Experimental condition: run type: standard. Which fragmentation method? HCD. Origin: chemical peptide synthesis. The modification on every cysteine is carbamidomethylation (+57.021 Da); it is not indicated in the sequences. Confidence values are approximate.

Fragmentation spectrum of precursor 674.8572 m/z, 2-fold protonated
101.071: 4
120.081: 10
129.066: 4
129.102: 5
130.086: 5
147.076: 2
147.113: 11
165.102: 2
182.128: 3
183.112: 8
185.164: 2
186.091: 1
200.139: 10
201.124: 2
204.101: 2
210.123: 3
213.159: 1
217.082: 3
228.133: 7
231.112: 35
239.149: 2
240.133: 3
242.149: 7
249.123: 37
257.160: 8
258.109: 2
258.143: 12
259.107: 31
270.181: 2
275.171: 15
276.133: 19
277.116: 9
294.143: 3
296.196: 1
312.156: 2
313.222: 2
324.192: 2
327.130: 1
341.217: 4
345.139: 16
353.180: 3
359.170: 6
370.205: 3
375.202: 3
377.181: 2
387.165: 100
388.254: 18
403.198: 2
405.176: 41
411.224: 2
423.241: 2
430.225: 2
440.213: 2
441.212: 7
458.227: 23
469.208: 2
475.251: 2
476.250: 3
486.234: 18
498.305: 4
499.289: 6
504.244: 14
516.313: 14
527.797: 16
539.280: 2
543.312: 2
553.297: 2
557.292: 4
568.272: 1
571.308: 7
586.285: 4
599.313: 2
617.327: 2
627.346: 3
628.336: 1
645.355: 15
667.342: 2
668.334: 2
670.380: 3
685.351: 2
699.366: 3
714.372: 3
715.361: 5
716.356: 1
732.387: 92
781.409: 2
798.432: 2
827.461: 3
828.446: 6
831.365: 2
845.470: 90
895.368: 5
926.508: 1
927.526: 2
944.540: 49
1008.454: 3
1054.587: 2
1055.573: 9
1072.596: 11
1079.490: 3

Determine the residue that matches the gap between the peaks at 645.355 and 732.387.
The separation is 87.032, consistent with serine (S) at residue mass 87.032.

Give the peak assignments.
147.113 -> y1, 275.171 -> y2, 388.254 -> y3, 516.313 -> y4, 645.355 -> y5, 732.387 -> y6, 845.470 -> y7, 423.241 -> y7^2, 944.540 -> y8, 1072.596 -> y9, 277.116 -> b2, 405.176 -> b3, 504.244 -> b4, 617.327 -> b5, 129.102 -> y1-H2O, 130.086 -> y1-NH3, 257.160 -> y2-H2O, 258.143 -> y2-NH3, 498.305 -> y4-H2O, 499.289 -> y4-NH3, 627.346 -> y5-H2O, 714.372 -> y6-H2O, 715.361 -> y6-NH3, 827.461 -> y7-H2O, 828.446 -> y7-NH3, 1054.587 -> y9-H2O, 1055.573 -> y9-NH3, 527.797 -> y9-H2O^2, 259.107 -> b2-H2O, 387.165 -> b3-H2O, 486.234 -> b4-H2O, 599.313 -> b5-H2O, 249.123 -> a2, 377.181 -> a3, 476.250 -> a4, 183.112 -> int. IS-H2O, 185.164 -> int. VI-CO, 200.139 -> int. QV-CO, 201.124 -> int. IS, 213.159 -> int. VI, 217.082 -> int. SE, 228.133 -> int. QV, 242.149 -> int. QL, 258.109 -> int. EQ, 276.133 -> int. FQ, 327.130 -> int. SEQ-H2O, 341.217 -> int. QVI, 345.139 -> int. SEQ, 370.205 -> int. QLQ, 375.202 -> int. FQV, 101.071 -> Q immonium, 120.081 -> F immonium

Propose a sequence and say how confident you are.
#1 EFQVISEQLQK | 99%

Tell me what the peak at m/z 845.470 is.
It is y7 at m/z 845.470: the last 7 residues (ISEQLQK), charge 1+.

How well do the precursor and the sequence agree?
The m/z should be 674.8590 in theory, so the error is -2.7 ppm.